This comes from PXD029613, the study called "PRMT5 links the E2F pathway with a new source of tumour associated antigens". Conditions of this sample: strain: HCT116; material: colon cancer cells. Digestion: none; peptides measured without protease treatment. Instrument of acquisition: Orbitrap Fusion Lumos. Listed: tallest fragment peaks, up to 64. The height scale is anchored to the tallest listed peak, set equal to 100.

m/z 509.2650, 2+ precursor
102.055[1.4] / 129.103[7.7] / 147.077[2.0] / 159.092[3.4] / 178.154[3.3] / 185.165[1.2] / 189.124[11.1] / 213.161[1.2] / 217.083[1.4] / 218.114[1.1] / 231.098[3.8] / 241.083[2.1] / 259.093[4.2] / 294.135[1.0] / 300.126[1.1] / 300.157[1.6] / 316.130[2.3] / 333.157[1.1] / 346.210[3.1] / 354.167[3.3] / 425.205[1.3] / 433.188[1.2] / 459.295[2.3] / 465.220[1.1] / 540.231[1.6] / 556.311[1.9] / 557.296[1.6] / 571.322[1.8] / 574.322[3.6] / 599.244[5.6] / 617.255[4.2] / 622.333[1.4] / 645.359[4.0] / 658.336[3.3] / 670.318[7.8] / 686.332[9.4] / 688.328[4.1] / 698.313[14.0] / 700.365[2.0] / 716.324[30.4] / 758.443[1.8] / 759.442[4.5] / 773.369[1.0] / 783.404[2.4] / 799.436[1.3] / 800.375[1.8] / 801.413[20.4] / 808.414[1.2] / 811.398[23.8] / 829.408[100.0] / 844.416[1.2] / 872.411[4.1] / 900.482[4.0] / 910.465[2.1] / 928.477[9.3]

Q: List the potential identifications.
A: EESRDVLVA
Estimated confidence: high

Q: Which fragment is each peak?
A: 102.055 (a(1)) | 185.165 (VL-CO internal) | 189.124 (y(2)) | 213.161 (VL internal) | 217.083 (ES internal) | 231.098 (a(2)) | 241.083 (b(2)-H2O) | 259.093 (b(2)) | 300.126 (b(5)-H2O++) | 599.244 (b(5)-H2O) | 617.255 (b(5)) | 688.328 (a(6)) | 698.313 (b(6)-H2O) | 716.324 (b(6)) | 759.442 (y(7)) | 801.413 (a(7)) | 811.398 (b(7)-H2O) | 829.408 (b(7)) | 900.482 (a(8)) | 910.465 (b(8)-H2O) | 928.477 (b(8))

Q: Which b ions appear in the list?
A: b2, b5, b6, b7 and b8.